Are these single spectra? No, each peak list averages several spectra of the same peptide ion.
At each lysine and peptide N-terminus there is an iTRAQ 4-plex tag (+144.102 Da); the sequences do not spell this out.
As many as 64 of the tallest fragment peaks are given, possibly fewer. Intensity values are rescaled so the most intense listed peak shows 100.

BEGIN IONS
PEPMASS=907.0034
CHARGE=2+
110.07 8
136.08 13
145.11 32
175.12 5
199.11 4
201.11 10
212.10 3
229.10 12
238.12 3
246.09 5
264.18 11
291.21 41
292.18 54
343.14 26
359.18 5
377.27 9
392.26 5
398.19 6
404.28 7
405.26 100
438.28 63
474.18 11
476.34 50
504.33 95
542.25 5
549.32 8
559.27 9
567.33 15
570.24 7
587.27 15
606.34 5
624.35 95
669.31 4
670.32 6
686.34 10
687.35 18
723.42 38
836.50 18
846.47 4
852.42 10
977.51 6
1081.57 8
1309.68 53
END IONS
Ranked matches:
* FLVPMNMLVGEFK [0.99]
Mods: only the fixed ones
Chemical formula: C80[13C]6H137N17[15N]2O19S2
Calculated mass: 1811.9922 Da
Share of listed intensity explained: 88%
Bonds covered: 11 of 12
Peak assignments: 405.26 [b2]; 624.35 [y4]; 504.33 [b3]; 438.28 [y2]; 292.18 [b1]; 1309.68 [y10]; 476.34 [a3]; 291.21 [y1]; 723.42 [y5]; 145.11 [tag ion]; 343.14 [int PMN]; 836.50 [y6]; 567.33 [y3]; 587.27 [int PMNML]; 229.10 [int PM]; 264.18 [a1]; 474.18 [int PMNM]; 201.11 [int PM-CO]; 686.34 [int PMNMLV]; 377.27 [a2]; 549.32 [y3-H2O]; 1081.57 [y8]; 977.51 [b7]; 359.18 [int NML]; 606.34 [y4-H2O]; 246.09 [int MN]; 846.47 [b6]

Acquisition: The sample is from Plasmodium falciparum. Fragmentation type: HCD.